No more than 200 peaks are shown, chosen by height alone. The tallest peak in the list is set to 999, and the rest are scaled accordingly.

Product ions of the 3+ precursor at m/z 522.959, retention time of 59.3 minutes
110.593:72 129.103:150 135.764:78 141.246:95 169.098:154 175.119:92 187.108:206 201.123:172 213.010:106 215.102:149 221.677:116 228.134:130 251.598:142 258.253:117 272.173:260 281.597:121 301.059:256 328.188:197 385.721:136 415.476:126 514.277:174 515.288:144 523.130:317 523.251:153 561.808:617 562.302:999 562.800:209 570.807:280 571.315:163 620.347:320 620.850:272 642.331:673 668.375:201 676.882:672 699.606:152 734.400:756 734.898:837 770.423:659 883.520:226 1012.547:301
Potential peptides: {"VDIVQELKQQNPR": "high"}
PTMs: none | Calculated monoisotopic mass: 1565.8526 Da | Matched intensity: 76% | Organism: Homo sapiens
Peak labels: 562.30 y9-NH3++ | 734.90 y12++ isotope | 734.40 y12++ | 642.33 y5 | 676.88 y11++ | 770.42 y6 | 561.81 y9-H2O++ | 620.35 y10++ | 1012.55 y8 | 570.81 y9++ | 620.85 y10++ isotope | 272.17 y2 | 883.52 y7 | 562.80 y9-NH3++ isotope | 187.11 a2 | 668.38 y11-NH3++ | 328.19 b3 | 514.28 y4 | 215.10 b2 | 385.72 y6++ | 228.13 internal VQ | 175.12 y1

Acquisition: The sample is from Homo sapiens. Fragmentation mode: HCD.